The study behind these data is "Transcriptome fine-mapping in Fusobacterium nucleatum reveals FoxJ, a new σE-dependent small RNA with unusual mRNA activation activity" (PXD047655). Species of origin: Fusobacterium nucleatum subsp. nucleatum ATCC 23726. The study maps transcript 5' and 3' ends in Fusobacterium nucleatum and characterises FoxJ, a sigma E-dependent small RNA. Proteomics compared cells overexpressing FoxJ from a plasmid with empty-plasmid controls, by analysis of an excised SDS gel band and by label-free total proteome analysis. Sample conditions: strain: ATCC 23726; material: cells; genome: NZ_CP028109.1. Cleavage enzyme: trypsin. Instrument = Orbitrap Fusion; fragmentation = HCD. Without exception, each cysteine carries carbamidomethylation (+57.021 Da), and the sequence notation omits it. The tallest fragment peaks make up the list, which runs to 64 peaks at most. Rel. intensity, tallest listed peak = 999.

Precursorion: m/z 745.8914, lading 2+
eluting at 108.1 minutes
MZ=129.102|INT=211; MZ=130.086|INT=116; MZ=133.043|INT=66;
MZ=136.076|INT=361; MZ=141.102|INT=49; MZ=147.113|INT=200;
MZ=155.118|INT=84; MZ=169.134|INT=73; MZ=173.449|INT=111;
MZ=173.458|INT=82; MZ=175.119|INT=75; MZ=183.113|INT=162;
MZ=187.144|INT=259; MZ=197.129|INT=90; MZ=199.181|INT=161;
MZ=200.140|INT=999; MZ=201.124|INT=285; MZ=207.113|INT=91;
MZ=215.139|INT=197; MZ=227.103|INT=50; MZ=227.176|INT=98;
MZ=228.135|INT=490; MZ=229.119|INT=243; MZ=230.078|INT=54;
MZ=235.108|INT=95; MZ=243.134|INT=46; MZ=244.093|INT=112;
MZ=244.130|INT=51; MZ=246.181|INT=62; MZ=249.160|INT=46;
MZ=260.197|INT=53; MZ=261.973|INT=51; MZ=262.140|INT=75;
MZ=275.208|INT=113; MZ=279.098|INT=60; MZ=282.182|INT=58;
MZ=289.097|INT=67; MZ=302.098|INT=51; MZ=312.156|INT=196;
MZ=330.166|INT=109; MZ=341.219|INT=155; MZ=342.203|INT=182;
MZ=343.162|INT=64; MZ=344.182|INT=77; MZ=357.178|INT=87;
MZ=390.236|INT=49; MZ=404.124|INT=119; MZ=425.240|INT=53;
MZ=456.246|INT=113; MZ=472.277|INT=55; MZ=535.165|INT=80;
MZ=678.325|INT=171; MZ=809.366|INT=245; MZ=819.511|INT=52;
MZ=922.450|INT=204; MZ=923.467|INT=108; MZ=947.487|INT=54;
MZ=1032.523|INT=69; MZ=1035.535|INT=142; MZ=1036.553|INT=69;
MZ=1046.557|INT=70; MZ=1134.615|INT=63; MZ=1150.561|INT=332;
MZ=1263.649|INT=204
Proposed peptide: NLIDLLMCQDKK (99%)
Chemical formula: C63H111N17O20S2
Mass error: +3.3 ppm
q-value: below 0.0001
Protein match: DUF4132 domain-containing protein (HMPREF0397_1478, D5RE43)
Organism: Fusobacterium nucleatum
Observed mass: 1489.768 Da
Annotation:
y1-H2O: 129.10
y1-NH3: 130.09
C(cam) immonium: 133.04
y1: 147.11
internal LI-CO: 199.18
a2: 200.14
internal ID-CO: 201.12
internal LI: 227.18
b2: 228.14
internal ID: 229.12
internal QD: 244.09
internal DK: 244.13
y2: 275.21
internal CQ: 289.10
b3: 341.22
internal LID: 342.20
y3: 390.24
internal CQD: 404.12
b4: 456.25
internal MCQD: 535.17
y5: 678.33
y6: 809.37
y7: 922.45
y8: 1035.54
y9: 1150.56
y10: 1263.65